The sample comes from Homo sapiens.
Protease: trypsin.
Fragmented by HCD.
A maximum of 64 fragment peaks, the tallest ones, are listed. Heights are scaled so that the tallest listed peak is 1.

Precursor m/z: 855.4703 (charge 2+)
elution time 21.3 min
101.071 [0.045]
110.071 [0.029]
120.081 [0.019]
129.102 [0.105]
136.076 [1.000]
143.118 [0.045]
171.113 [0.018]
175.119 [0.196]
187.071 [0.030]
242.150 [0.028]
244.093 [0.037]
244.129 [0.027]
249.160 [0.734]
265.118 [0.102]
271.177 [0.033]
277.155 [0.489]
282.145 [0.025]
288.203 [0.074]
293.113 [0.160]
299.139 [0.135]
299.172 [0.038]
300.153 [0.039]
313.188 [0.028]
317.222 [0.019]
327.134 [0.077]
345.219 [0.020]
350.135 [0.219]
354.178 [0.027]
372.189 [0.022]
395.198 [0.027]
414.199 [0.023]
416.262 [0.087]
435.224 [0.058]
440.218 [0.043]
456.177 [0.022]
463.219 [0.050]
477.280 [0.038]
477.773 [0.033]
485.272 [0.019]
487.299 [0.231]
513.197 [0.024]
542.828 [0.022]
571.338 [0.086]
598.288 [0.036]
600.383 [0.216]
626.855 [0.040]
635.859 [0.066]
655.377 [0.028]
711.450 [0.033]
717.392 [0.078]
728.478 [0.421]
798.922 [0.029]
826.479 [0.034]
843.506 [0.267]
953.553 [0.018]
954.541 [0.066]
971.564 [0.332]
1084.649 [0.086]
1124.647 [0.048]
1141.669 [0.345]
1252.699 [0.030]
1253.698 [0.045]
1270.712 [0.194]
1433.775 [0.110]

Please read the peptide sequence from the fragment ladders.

The precursor's neutral mass is 1708.926 Da, given m/z 855.4703 and charge 2+.

y series, C-terminal end first, starting from the mass of water plus a proton (19.018):
y1 175.119: +156.101 = R
y2 288.203: +113.084 = L/I
y3 416.262: +128.059 = Q
y4 487.299: +71.037 = A
y5 600.383: +113.084 = L/I
y6 728.478: +128.095 = K
y7 843.506: +115.028 = D
y8 971.564: +128.058 = Q
y9 1084.649: +113.085 = L/I
y10 1141.669: +57.020 = G
y11 1270.712: +129.043 = E
y12 1433.775: +163.063 = Y
Difference between MH+ and the last y ion: 276.16 = a gap that could be L/I + Y

b series, N-terminal residue first, counted from a proton (1.007):
b2 277.155: +276.148 = a gap that could be L/I + Y
b3 440.218: +163.063 = Y

What the steps support is <276.148>YEGLQDKLAQLR; they leave the rest open. L = Leu or Ile.

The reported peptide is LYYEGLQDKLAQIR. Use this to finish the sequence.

LY accounts for the 276.148 gap (calc. 276.147).
Its calculated mass is 1708.915 Da, and the precursor gives 1708.926.

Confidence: 0.99
Peak annotations:
101.07 imm. Q
136.08 imm. Y
143.12 GL-28 internal
171.11 GL internal
175.12 y1
187.07 EG internal
242.15 LQ internal
244.09 QD internal
244.13 DK internal
249.16 a2
265.12 YE-28 internal
271.18 y2-17
277.16 b2
282.15 EGL-18 internal
288.20 y2
293.11 YE internal
299.14 YY-28 internal
299.17 GLQ internal
300.15 EGL internal
313.19 LAQ internal
327.13 YY internal
350.14 YEG internal
372.19 QDK internal
414.20 GLQD internal
416.26 y3
440.22 b3
456.18 YYE internal
463.22 YEGL internal
477.28 y8-18^2
477.77 y8-17^2
485.27 LQDK internal
487.30 y4
513.20 YYEG internal
542.83 y9^2
571.34 y10^2
600.38 y5
626.86 y11-18^2
635.86 y11^2
711.45 y6-17
717.39 y12^2
728.48 y6
798.92 y13^2
826.48 y7-17
843.51 y7
953.55 y8-18
954.54 y8-17
971.56 y8
1084.65 y9
1124.65 y10-17
1141.67 y10
1252.70 y11-18
1253.70 y11-18 isotope
1270.71 y11
1433.78 y12